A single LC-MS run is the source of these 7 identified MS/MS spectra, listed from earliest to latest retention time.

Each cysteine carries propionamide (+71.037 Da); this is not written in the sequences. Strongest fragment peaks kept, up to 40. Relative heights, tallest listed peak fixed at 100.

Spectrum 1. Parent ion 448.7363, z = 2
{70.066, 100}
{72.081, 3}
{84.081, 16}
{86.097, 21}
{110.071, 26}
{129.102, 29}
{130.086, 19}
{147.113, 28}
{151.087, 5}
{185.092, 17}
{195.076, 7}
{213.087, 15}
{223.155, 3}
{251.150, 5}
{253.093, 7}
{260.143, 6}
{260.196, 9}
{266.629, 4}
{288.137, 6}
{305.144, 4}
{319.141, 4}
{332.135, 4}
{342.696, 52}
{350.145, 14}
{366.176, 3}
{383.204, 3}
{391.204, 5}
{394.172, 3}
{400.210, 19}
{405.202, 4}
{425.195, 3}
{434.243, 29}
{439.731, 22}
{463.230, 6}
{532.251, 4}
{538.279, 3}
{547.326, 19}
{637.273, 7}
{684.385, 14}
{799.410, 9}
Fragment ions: y1 = 147.113, y2 = 260.196, y3 = 434.243, y4 = 547.326, y5 = 684.385, y5++ = 342.696, y6 = 799.410, y6++ = 400.210, b2 = 213.087, b3 = 350.145, b4 = 463.230, b5 = 637.273, b5++ = 319.141, y1-H2O = 129.102, y1-NH3 = 130.086, y6-H2O++ = 391.204, b2-H2O = 195.076, b3-H2O = 332.135, a2 = 185.092, p-H2O++ = 439.731, int(HI-CO) = 223.155, int(HI) = 251.150, int(DH) = 253.093, int(IC-CO) = 260.143, int(IC) = 288.137, int(DHI) = 366.176, int(HIC) = 425.195, int(HICI) = 538.279, immonium P = 70.066, immonium K-NH3 = 84.081, immonium L/I = 86.097, immonium H = 110.071
ID: PDHICIK (prob. 99%)
Mass error: -0.6 ppm
Cleavages seen: 6 of 6
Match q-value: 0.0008
Protein: Acyl-coenzyme A synthetase ACSM1, mitochondrial (ACSM1, Q9BEA2)
Peptide ends: one end was not made by the enzyme
Order not fixed by the main ion series: none

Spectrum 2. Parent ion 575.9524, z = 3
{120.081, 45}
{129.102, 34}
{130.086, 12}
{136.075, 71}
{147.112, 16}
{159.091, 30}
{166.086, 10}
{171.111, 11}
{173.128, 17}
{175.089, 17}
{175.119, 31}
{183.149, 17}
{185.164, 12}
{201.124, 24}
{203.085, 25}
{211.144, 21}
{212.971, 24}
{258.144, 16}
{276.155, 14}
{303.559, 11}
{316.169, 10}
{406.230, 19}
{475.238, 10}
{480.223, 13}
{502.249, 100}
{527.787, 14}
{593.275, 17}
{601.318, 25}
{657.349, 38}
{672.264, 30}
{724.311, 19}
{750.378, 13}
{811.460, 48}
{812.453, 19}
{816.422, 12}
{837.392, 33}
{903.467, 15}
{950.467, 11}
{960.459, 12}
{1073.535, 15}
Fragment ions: y1 = 147.112, y2 = 276.155, y4 = 502.249, y5 = 601.318, y7 = 811.460, y7++ = 406.230, b6 = 672.264, y1-H2O = 129.102, y1-NH3 = 130.086, y2-H2O = 258.144
ID: QEDAPMIEPLVPEEK at M+1 (prob. 90%)
Cleavages seen: 6 of 14
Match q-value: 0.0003
Protein: Protein 4.1 (EPB41L3, A0AAA9SIM5)
Order not fixed by the main ion series: Q1-M6, I7-E8, P9-L10, P12-E13

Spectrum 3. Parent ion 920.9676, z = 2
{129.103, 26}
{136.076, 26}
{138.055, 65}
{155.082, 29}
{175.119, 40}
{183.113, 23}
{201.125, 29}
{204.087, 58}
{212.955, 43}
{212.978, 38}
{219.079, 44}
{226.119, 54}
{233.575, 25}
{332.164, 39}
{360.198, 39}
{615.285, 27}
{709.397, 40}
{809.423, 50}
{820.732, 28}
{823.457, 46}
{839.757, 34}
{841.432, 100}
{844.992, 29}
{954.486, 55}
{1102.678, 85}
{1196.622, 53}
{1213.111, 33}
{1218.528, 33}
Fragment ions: y1 = 175.119, y3 = 360.198, y6 = 709.397, y7 = 823.457, y8 = 954.486, y10 = 1196.622, y14++ = 841.432, int(PQLM[+15.9949]E) = 615.285
ID: ASPQLM[+15.9949]EIMNHVLGQR at M+1 (prob. 90%)
Cleavages seen: 7 of 15
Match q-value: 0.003
Protein: Villin-1 (VIL1, Q3SZP7)
Order not fixed by the main ion series: A1-S2, P3-M6, E7-I8, H11-L13, G14-Q15

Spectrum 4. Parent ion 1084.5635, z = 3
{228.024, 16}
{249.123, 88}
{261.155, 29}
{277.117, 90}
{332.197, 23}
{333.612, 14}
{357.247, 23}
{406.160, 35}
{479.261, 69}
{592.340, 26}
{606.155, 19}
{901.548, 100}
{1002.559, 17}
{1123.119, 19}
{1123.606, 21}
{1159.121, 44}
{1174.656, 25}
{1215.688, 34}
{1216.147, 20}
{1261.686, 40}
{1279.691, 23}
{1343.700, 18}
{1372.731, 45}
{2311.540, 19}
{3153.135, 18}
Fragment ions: y2 = 261.155, y3 = 332.197, y4 = 479.261, y5 = 592.340, y8 = 901.548, y10 = 1174.656, y11 = 1261.686, y19++ = 1123.119, y22++ = 1279.691, y23++ = 1343.700, b2 = 277.117, b3 = 406.160, a2 = 249.123
ID: FEETGQELAELLEEEKLSCVPVLIFANK at M+2 (prob. 85%)
Cleavages seen: 12 of 27
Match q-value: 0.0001
Protein: ADP-ribosylation factor-like protein 3 (ARL3, Q2TBW6)
Order not fixed by the main ion series: F1-E2, T4-G5, E7-A9, E10-L17, C19-V20, P21-L23, N27-K28

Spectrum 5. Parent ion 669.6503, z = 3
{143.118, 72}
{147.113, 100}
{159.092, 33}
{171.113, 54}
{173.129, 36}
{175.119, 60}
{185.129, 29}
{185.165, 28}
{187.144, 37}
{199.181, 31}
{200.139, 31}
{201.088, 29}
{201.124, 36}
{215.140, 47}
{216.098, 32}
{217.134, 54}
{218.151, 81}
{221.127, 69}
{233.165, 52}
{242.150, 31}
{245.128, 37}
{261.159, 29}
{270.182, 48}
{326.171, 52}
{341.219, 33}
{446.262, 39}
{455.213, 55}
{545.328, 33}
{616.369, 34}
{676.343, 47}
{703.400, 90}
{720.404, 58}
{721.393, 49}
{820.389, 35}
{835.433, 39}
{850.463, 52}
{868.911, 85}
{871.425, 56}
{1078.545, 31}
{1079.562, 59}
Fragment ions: y1 = 147.113, y2 = 218.151, y4 = 446.262, y5 = 545.328, y6 = 616.369, y7 = 703.400, y8 = 850.463, y15++ = 820.389, y16++ = 868.911, y2-H2O = 200.139, y2-NH3 = 201.124
ID: VGNPAEDFGTFFSAVIDAK, carrying a sodium ion in place of a proton (+21.982 Da) at an undetermined site (prob. 90%)

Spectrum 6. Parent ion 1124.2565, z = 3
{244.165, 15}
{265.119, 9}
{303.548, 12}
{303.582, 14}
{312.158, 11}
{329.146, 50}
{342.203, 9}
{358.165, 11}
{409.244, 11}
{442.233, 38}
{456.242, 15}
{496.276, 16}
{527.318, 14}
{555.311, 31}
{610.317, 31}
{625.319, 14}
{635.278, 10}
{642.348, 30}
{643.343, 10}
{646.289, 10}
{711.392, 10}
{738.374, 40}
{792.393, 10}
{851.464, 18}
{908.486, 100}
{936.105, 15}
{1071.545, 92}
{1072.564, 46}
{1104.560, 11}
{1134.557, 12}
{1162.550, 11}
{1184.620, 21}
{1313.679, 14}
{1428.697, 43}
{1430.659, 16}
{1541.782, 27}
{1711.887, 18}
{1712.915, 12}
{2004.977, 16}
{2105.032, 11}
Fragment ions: y3 = 409.244, y4 = 496.276, y5 = 610.317, y6 = 738.374, y7 = 851.464, y8 = 908.486, y9 = 1071.545, y10 = 1184.620, y11 = 1313.679, y12 = 1428.697, y13 = 1541.782, y15 = 1711.887, y18 = 2105.032, b3 = 329.146, b4 = 442.233, b5 = 555.311, b6 = 642.348, b6-NH3 = 625.319, a5 = 527.318, int(TY) = 265.119, int(DLL) = 342.203
ID: NVDLLSPLATQLTYEGLIDEIYGIQNSYVK at M+1 (prob. 98%)
Cleavages seen: 17 of 29
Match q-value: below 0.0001
Protein: Vacuolar protein sorting-associated protein 33A (VPS33A, A0A3Q1MEL9)
Order not fixed by the main ion series: N1-D3, P7-L12, T13-E15, G16-L17, Y28-K30

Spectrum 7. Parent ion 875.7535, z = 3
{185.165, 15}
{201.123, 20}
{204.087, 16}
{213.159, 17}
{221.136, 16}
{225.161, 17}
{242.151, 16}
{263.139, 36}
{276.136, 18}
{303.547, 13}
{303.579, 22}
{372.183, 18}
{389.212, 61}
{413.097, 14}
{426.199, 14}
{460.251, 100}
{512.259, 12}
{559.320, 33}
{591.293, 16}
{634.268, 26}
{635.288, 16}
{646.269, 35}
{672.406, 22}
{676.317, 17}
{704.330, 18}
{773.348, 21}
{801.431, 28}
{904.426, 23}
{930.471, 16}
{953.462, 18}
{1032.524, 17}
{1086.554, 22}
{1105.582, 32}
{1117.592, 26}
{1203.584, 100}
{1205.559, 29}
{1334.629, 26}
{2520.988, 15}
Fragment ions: y3 = 389.212, y4 = 460.251, y5 = 559.320, y6 = 672.406, y7 = 801.431, y8 = 930.471, y11 = 1203.584, y12 = 1334.629, b2 = 276.136, b6 = 704.330, b8 = 904.426, y3-NH3 = 372.183, b7-H2O = 773.348, b10-H2O = 1086.554, int(LV-CO) = 185.165, int(SL) = 201.123, int(LV) = 213.159
ID: FQDALESLLSWMGDTEELVANQK at M+1 (prob. 99%)
Cleavages seen: 11 of 22
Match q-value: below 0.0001
Protein: Dystonin (DST, A0AAA9SCC2)
Order not fixed by the main ion series: F1-Q2, D3-E6, S7-L8, L9-W11, G13-T15, N21-K23

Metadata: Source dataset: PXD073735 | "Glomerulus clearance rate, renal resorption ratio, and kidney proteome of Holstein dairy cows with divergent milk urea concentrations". Species sampled: Bos taurus. Recorded for this sample: strain: German Holstein; material: kidney cortex and medulla; medium: total mixed ration, 15% crude protein. Enzyme: trypsin. The data come from Q Exactive HF.